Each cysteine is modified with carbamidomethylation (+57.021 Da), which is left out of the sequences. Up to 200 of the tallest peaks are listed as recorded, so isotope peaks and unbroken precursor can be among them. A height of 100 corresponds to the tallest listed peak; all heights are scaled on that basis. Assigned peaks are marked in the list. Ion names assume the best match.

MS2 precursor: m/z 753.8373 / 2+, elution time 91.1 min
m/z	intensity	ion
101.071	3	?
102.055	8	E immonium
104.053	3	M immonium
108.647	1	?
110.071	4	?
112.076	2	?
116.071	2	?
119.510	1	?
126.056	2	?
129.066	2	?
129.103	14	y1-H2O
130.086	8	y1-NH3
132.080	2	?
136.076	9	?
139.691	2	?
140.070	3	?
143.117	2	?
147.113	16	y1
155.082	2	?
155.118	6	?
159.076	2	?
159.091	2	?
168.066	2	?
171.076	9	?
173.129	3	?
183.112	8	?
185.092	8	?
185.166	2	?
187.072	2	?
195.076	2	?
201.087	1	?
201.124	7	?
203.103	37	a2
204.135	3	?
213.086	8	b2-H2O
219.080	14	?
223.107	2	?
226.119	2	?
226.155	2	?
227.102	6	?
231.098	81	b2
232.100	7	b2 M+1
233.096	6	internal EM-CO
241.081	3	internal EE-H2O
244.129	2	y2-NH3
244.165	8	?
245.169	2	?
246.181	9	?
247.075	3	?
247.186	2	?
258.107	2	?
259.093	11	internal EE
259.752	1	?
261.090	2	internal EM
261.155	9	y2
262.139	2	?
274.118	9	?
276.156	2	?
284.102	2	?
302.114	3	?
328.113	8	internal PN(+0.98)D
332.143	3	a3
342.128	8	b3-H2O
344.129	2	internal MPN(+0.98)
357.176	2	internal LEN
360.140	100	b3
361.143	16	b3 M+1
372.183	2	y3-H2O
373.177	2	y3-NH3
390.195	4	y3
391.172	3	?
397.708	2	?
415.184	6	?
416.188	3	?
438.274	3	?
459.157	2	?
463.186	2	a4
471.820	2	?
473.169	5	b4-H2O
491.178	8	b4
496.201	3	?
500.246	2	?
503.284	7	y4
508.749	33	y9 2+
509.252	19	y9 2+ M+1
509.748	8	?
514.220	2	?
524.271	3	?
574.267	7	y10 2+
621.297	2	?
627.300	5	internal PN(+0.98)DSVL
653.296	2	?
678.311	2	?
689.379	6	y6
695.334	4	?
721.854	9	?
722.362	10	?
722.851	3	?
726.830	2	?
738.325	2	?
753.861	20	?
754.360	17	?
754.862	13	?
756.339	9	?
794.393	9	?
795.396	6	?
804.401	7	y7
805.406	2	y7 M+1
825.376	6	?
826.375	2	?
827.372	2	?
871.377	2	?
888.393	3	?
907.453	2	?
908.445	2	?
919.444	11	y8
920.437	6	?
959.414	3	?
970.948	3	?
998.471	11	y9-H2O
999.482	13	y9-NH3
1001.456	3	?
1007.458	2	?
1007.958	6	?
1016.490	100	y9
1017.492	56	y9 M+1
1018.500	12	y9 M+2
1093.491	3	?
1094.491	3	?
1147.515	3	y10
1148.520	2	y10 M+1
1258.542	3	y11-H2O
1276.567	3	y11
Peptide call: TEEMPN(+0.98)DSVLENK
Conf.: 0.99
Molecular formula: C61H99N15O27S
Monoisotopic mass: 1505.6556 Da
Share of listed intensity explained: 65%
Protein match: Nuclear autoantigenic sperm protein (NASP, P49321)
Observed mass: 1505.660 Da
Order not fixed by the main ion series: T1-E2, S8-V9

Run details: Organism: Homo sapiens. Conditions of this sample: material: colorectal tissue, microdissected cells (FFPE); clinical group: adenoma. Enzyme used for proteolysis: trypsin. Precursors were fragmented using HCD.